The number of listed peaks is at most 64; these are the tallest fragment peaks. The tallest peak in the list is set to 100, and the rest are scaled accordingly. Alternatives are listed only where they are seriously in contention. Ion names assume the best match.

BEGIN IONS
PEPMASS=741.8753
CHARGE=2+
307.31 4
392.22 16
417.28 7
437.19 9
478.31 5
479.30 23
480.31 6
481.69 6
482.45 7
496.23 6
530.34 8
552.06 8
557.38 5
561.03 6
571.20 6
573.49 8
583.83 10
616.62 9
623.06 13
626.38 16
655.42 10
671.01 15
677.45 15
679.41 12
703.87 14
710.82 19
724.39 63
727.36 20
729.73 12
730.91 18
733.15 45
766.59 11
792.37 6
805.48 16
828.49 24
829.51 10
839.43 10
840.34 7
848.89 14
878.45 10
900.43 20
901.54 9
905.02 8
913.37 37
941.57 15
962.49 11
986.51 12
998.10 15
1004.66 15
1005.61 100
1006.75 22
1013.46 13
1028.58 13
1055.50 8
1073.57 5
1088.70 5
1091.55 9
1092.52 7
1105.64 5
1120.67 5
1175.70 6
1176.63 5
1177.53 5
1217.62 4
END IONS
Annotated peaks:
392.22,y(4)
479.30,y(5) +S
626.38,y(6) +F
727.36,y(7) +T
828.49,y(8) +T
941.57,y(9) +L
1028.58,y(10) +S
1175.70,y(11) +F
655.42,b(6)
1091.55,b(10)
437.19,b(4)-H2O
839.43,b(8)-H2O
986.51,b(9)-H2O
1073.57,b(10)-H2O
733.15,parent-H2O^2+
480.31,y(5) M+1
829.51,y(8) M+1
1092.52,b(10) M+1
1176.63,y(11) M+1
Match: GYSFSLTTFSPSGK[+4.0251], confident
Molecular formula: C68H95[2H]4N15O22 | Theoretical neutral mass: 1481.7340 Da | Mass error: +1.4 ppm | Share of listed intensity explained: 29% | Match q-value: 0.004 | Species: Homo sapiens | Neutral mass: 1481.736 Da | Order not fixed by the main ion series: G1-S3, P11-K14

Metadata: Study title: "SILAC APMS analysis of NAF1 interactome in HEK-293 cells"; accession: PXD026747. organism=Homo sapiens. Affinity purification of GFP-tagged H/ACA RNP proteins (NAF1, NHP2, GAR1) from inducible HEK293 cells with SILAC labelling against control cells without the tagged protein. The aim is to map the interactome and the assembly intermediates of box H/ACA RNPs. Conditions of this sample: strain: Flp-In T-REx 293; material: cells; time: 3 h induction. The protease here was trypsin. Data acquired on LTQ Orbitrap Elite. Fragments were measured at unit resolution, so match them within 0.5 m/z.